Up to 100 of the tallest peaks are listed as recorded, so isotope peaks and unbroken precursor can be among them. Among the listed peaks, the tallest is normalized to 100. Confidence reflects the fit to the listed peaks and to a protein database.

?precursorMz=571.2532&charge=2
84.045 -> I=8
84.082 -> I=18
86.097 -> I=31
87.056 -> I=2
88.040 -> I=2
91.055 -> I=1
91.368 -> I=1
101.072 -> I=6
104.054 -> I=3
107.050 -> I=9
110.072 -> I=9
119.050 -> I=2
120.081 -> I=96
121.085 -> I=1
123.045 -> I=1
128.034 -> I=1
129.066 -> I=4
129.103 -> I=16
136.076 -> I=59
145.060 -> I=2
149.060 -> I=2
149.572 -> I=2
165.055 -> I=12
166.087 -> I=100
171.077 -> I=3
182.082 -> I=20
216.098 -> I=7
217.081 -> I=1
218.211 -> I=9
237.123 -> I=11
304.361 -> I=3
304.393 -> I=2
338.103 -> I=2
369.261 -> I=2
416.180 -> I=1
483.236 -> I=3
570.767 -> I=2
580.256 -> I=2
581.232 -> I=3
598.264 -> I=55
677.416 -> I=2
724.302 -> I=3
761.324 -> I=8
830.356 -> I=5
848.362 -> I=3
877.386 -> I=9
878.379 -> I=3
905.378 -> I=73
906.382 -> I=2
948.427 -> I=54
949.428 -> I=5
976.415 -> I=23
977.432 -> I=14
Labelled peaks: imm D 88.040; internal GA-CO 101.072; imm F 120.081; imm F+i 121.085; internal GA 129.066; imm Y 136.076; internal SG 145.060; y1 166.087; internal SGA 216.098; y2 237.123; b3 483.236; b4-H2O 580.256; b4-NH3 581.232; b4 598.264; b5 761.324; b6-H2O 830.356; b6 848.362; a7 877.386; b7 905.378; b7+i 906.382; a8 948.427; a8+i 949.428; b8 976.415
Candidate sequences:
1. RYYDYSGAF - confident
Mods: none
Formula: C54H68N12O16
Share of listed intensity explained: 74%
Species: Homo sapiens
Measured neutral mass: 1140.492 Da
Order not shown by the fragments: R1-Y3

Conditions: organism=Homo sapiens. Conditions of this sample: extract: MHC class I immunoprecipitated peptides. Undigested sample; no protease applied. Tandem mass spectra were obtained on orbitrap.